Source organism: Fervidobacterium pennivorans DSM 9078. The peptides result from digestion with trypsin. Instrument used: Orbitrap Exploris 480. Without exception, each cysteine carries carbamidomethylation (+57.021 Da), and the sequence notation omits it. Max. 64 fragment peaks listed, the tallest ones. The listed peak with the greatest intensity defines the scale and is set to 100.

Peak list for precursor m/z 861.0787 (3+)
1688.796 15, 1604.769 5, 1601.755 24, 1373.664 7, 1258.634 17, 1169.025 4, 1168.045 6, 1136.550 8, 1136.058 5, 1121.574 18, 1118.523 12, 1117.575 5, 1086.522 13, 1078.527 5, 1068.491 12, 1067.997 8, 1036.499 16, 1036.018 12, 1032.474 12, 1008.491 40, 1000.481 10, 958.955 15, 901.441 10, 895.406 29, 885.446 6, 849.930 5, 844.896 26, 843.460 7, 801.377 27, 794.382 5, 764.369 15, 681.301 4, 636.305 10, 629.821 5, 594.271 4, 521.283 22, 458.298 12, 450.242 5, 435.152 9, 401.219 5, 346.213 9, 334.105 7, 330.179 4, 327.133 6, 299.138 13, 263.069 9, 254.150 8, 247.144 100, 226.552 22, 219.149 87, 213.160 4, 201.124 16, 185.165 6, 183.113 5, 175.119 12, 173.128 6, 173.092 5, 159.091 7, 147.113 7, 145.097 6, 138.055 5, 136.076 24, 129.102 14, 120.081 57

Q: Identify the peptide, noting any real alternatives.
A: {"VFVTAM(ox)DISPMDHLLMQDAFQR": "99%"}

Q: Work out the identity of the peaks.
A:
mz,ion
120.081,imm F
145.097,int. TA-CO
173.092,int. TA
173.128,int. VT-CO
175.119,y1
183.113,int. VT-H2O
201.124,int. VT
219.149,a2
247.144,b2
263.069,int. M(ox)D
334.105,int. AM(ox)D
346.213,b3
435.152,int. TAM(ox)D
450.242,y3
521.283,y4
594.271,int. PMDHL
629.821,y10²⁺
636.305,y5
764.369,y6
801.377,y13²⁺
844.896,y14²⁺
895.406,y7
901.441,y15²⁺
958.955,y16²⁺
1008.491,y8
1032.474,y17²⁺
1067.997,y18²⁺
1068.491,y18²⁺ 13C
1118.523,y19²⁺
1121.574,y9
1168.045,y20²⁺
1258.634,y10
1373.664,y11
1601.755,y13
1688.796,y14

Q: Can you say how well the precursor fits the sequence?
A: Theoretical m/z 861.0798; mass error -1.2 ppm.

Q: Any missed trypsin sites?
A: No.

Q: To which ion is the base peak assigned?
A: It is b2 at m/z 247.144: the first 2 residues (VF), charge 1+.